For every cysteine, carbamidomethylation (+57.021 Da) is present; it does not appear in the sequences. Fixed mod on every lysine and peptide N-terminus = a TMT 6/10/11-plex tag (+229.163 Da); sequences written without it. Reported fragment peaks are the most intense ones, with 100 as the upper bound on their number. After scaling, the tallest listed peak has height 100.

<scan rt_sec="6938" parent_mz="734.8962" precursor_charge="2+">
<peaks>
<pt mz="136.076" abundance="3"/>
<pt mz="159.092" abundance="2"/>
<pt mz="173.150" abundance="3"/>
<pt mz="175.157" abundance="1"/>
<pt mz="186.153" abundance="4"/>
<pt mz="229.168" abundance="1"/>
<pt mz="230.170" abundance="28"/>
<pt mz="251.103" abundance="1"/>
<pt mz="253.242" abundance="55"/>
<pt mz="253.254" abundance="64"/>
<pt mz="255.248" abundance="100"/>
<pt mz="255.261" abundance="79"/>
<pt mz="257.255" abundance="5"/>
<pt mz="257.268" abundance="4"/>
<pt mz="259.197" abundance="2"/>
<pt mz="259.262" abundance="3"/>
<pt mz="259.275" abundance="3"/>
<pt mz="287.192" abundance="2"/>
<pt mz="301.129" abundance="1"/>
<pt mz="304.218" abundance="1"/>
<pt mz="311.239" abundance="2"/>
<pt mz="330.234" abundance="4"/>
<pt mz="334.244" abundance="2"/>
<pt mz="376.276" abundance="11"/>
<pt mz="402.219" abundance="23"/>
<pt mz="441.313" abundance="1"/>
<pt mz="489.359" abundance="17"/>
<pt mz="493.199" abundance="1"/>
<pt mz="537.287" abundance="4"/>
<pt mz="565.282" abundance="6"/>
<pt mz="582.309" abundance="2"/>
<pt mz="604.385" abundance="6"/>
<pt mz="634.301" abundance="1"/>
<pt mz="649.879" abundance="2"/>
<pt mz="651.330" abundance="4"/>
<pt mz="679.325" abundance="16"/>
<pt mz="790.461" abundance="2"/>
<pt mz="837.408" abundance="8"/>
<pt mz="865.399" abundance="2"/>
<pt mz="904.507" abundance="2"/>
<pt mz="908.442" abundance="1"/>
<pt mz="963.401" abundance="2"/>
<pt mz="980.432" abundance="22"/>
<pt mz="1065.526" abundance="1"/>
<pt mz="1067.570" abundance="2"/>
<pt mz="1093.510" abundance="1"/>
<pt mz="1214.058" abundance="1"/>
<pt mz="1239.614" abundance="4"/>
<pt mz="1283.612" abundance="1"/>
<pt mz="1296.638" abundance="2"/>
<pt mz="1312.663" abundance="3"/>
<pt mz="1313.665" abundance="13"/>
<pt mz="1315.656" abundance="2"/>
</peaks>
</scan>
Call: GDYNWDIK (firm)
Modified residues: only the fixed ones; Mass error: +1.0 ppm; Share of listed intensity explained: 31%; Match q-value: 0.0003; Protein: MAM domain-containing protein (MGAL_10B031154, A0A8B6F5U6)
Explained peaks: intact tag 230.17, b2 402.22, b6 980.43, y2 489.36, b4 679.33, y1 376.28, a5 837.41, y3 604.39, b3 565.28, a3 537.29, a4 651.33, imm. Y 136.08, b5 865.40, y4 790.46, y6 1067.57, b6-NH3 963.40, imm. W 159.09, a1 259.20, b1 287.19, y5 904.51, a7 1065.53, b7 1093.51

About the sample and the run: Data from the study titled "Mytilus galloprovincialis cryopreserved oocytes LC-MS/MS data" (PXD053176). Source species: Mytilus galloprovincialis. Recorded for this sample: material: oocytes; multiplexed conditions: seawater control, DMSO 1.5 M, ethylene glycol 1.5 M, each cryoprotectant with flash freezing or monitored slow freezing; fraction: 4. The sample was digested using trypsin. Source instrument: LTQ Orbitrap Elite.